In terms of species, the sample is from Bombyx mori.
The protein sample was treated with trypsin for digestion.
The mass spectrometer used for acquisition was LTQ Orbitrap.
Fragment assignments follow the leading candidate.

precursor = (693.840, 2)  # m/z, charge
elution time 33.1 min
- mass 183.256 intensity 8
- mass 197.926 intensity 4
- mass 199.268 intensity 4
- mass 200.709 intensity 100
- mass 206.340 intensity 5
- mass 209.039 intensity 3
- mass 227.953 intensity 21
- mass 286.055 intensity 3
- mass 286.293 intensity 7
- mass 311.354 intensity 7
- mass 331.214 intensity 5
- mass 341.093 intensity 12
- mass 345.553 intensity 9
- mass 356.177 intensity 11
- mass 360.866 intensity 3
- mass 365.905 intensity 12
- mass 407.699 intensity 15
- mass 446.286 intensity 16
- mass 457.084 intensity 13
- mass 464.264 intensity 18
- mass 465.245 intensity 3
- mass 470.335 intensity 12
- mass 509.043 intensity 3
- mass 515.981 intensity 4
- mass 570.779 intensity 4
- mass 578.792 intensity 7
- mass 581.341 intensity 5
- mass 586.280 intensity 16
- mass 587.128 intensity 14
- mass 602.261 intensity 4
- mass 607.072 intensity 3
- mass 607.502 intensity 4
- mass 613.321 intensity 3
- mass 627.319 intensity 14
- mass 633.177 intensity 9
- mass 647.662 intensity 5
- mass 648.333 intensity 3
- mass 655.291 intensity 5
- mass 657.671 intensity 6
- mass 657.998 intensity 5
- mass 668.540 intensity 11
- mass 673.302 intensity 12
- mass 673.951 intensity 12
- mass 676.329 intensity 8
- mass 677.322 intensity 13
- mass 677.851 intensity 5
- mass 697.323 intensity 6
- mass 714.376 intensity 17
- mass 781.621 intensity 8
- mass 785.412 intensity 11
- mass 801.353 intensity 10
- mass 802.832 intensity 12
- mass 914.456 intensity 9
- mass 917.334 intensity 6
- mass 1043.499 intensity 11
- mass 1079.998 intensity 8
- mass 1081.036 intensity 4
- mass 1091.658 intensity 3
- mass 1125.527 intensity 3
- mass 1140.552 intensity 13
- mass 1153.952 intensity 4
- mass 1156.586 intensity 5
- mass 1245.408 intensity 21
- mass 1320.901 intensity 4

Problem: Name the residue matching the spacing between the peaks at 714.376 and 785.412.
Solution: The interval measures 71.036 and matches alanine (A), residue mass 71.037.

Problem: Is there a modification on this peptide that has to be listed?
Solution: No modification to report.

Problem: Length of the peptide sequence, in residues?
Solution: It has 13 residues.

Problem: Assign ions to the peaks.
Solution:
- y(6), 586.280
- y(7) +K, 714.376
- y(8) +A, 785.412
- y(9) +E, 914.456
- y(10) +E, 1043.499
- y(11) +I, 1156.586
- y(11)²⁺, 578.792
- b(5), 602.261
- b(6) +A, 673.302
- b(11), 1140.552
- b(11)²⁺, 570.779
- b(12)²⁺ +L, 627.319
- b(6)-H2O, 655.291

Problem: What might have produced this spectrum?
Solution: TEIEEAKPNGALD - 0.99

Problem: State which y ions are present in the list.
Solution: y6, y7, y8, y9, y10 and y11.

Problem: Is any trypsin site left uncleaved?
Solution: None were missed.